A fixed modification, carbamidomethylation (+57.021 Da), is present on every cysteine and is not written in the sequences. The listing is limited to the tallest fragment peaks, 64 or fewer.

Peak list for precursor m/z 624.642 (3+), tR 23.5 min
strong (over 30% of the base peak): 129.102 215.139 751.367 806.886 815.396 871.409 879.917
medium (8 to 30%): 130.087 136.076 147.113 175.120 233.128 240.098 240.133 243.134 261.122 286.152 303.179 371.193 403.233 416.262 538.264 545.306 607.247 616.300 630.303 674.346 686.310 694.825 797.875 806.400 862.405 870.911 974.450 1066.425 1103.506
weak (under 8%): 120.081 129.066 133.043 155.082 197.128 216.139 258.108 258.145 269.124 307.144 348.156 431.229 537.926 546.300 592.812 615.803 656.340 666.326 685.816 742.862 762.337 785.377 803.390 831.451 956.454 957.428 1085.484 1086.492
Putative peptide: IEQLEREGNEEEIQR (99%)
Modifications: none; Formula: C76H126N24O31; Calculated monoisotopic mass: 1870.9021 Da; Order taken from the database: G8-N9
Peaks accounted for:
175.120 y1 +R
303.179 y2 +Q
416.262 y3 +I
545.306 y4 +E
674.346 y5 +E
803.390 y6 +E
974.450 y8 +GN
1103.506 y9 +E
630.303 y10(2+) +R
694.825 y11(2+) +E
751.367 y12(2+) +L
815.396 y13(2+) +Q
879.917 y14(2+) +E
243.134 b2 +IE
371.193 b3 +Q
785.377 b13(2+)
286.152 y2-NH3
656.340 y5-H2O
956.454 y8-H2O
957.428 y8-NH3
1085.484 y9-H2O
685.816 y11-H2O(2+)
686.310 y11-NH3(2+)
806.886 y13-NH3(2+)
870.911 y14-H2O(2+)
871.409 y14-NH3(2+)
215.139 a2
240.098 int. EQ-H2O
258.108 int. EQ
1086.492 y9-H2O isotope

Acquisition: Conditions of this sample: run type: standard. Fragmentation | HCD. Material: synthetic peptides.